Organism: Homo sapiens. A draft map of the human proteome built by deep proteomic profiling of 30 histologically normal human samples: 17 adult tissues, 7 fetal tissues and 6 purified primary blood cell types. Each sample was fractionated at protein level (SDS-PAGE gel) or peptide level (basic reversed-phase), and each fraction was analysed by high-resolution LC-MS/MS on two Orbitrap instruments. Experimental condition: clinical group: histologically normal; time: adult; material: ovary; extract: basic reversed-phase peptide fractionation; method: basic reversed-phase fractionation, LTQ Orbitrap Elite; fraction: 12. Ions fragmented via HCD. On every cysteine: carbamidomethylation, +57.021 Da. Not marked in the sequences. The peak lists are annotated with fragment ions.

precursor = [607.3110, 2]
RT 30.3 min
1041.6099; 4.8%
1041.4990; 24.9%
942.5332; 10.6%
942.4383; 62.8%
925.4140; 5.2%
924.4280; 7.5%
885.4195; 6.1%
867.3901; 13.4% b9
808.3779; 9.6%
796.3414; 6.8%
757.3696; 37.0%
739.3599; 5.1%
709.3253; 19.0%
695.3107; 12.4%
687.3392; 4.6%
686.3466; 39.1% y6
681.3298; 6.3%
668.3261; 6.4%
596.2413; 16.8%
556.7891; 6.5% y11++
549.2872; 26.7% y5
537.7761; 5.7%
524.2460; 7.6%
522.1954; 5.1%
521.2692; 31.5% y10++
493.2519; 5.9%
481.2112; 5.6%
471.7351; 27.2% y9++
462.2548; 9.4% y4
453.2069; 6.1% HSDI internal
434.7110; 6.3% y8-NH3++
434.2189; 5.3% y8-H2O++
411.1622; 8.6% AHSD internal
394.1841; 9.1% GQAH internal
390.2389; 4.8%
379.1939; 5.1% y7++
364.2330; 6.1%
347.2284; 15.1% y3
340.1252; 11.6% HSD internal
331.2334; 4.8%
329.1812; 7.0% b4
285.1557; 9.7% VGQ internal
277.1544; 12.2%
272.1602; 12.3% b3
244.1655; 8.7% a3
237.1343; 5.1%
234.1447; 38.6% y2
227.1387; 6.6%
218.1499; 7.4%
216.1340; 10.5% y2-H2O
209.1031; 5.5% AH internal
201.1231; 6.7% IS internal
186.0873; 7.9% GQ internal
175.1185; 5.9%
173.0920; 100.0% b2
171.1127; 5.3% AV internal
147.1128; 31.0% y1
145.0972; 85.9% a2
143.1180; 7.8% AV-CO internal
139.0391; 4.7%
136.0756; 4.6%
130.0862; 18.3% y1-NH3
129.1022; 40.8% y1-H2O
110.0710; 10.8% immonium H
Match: TAVGQAHSDISK, secure, 99%
PTMs: none
Elemental formula: C50H84N16O19
Calculated mass: 1212.6099 Da
Error: -2.0 ppm
Explained intensity: 65%
Cleavages seen: 11 of 11
From protein: A-kinase anchor protein 12 (AKAP12, Q02952)
Location: 1621-1632
Taxon: Homo sapiens
Neutral mass: 1212.607 Da